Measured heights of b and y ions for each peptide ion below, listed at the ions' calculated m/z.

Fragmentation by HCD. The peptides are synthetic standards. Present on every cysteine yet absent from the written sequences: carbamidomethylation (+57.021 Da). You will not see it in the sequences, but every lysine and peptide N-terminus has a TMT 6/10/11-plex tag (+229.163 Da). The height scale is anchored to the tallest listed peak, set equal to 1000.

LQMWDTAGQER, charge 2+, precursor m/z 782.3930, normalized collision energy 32
mz[175.119]=380 <y1+>
mz[304.162]=40 <y2+>
mz[343.254]=430 <b1+>
mz[432.220]=20 <y3+>
mz[471.313]=390 <b2+>
mz[489.242]=70 <y4+>
mz[560.279]=80 <y5+>
mz[602.353]=280 <b3+>
mz[661.326]=1000 <y6+>
mz[776.353]=150 <y7+>
mz[788.433]=130 <b4+>
mz[903.460]=800 <b5+>
mz[962.433]=230 <y8+>
mz[1004.507]=170 <b6+>
mz[1075.544]=180 <b7+>
mz[1093.473]=240 <y9+>
mz[1132.566]=110 <b8+>
mz[1221.532]=410 <y10+>
mz[1260.624]=90 <b9+>
mz[1389.667]=150 <b10+>

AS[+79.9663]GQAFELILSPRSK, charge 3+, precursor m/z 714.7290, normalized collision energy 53
mz[301.207]=1000 <b1+>
mz[358.734]=100 <y4++>
mz[376.276]=900 <y1+>
mz[402.250]=60 <y5++>
mz[463.308]=940 <y2+>
mz[468.206]=80 <b2+>
mz[571.877]=50 <y8++>
mz[653.286]=290 <b4+>
mz[716.462]=150 <y4+>
mz[724.323]=250 <b5+>
mz[803.494]=130 <y5+>
mz[916.578]=120 <y6+>
mz[921.490]=80 <y14++>
mz[1000.434]=50 <b7+>
mz[1029.662]=100 <y7+>
mz[1142.746]=60 <y8+>

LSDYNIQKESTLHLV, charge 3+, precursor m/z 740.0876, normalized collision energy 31
mz[231.170]=62 <y2+>
mz[368.229]=156 <y3+>
mz[545.313]=125 <b3+>
mz[710.914]=94 <b8++>
mz[775.435]=94 <b9++>
mz[818.951]=94 <b10++>
mz[822.419]=94 <b5+>
mz[869.475]=438 <b11++>
mz[926.017]=1000 <b12++>
mz[935.504]=62 <b6+>
mz[994.546]=94 <b13++>

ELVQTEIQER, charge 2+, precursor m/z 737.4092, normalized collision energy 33
mz[175.119]=830 <y1+>
mz[304.162]=80 <y2+>
mz[359.213]=970 <b1+>
mz[432.220]=130 <y3+>
mz[472.297]=720 <b2+>
mz[545.304]=510 <y4+>
mz[571.365]=710 <b3+>
mz[674.347]=120 <y5+>
mz[699.424]=480 <b4+>
mz[775.394]=300 <y6+>
mz[800.472]=270 <b5+>
mz[903.453]=500 <y7+>
mz[929.514]=1000 <b6+>
mz[1002.521]=600 <y8+>
mz[1042.598]=350 <b7+>
mz[1115.605]=800 <y9+>
mz[1170.657]=210 <b8+>
mz[1299.699]=320 <b9+>

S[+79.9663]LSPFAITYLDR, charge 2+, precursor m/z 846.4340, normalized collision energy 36
mz[175.119]=1000 <y1+>
mz[290.146]=80 <y2+>
mz[397.169]=170 <b1+>
mz[566.293]=80 <y4+>
mz[597.285]=40 <b3+>
mz[667.341]=100 <y5+>
mz[780.425]=70 <y6+>
mz[841.406]=60 <b5+>
mz[851.462]=90 <y7+>
mz[912.443]=80 <b6+>
mz[998.531]=50 <y8+>
mz[1095.583]=260 <y9+>
mz[1182.615]=130 <y10+>
mz[1295.699]=90 <y11+>
mz[1402.722]=20 <b10+>

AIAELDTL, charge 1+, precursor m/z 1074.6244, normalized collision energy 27
mz[301.207]=210 <b1+>
mz[414.291]=410 <b2+>
mz[485.328]=280 <b3+>
mz[614.371]=670 <b4+>
mz[727.455]=460 <b5+>
mz[774.424]=20 <y7+>
mz[842.482]=1000 <b6+>
mz[943.530]=360 <b7+>

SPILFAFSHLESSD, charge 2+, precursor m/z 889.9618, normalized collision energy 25
mz[317.202]=170 <b1+>
mz[527.339]=70 <b3+>
mz[550.235]=70 <y5+>
mz[615.348]=370 <b9++>
mz[640.423]=80 <b4+>
mz[671.890]=620 <b10++>
mz[687.294]=100 <y6+>
mz[736.411]=1000 <b11++>
mz[774.326]=120 <y7+>
mz[779.927]=350 <b12++>
mz[787.492]=100 <b5+>
mz[823.443]=160 <b13++>
mz[858.529]=160 <b6+>
mz[921.395]=70 <y8+>
mz[992.432]=70 <y9+>
mz[1005.597]=140 <b7+>
mz[1092.629]=220 <b8+>

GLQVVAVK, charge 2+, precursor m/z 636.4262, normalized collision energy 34
mz[287.192]=110 <b1+>
mz[376.276]=1000 <y1+>
mz[400.276]=210 <b2+>
mz[475.344]=330 <y2+>
mz[528.334]=240 <b3+>
mz[546.381]=260 <y3+>
mz[627.403]=280 <b4+>
mz[645.450]=260 <y4+>
mz[726.471]=210 <b5+>
mz[744.518]=130 <y5+>
mz[797.508]=180 <b6+>
mz[872.577]=130 <y6+>
mz[896.577]=160 <b7+>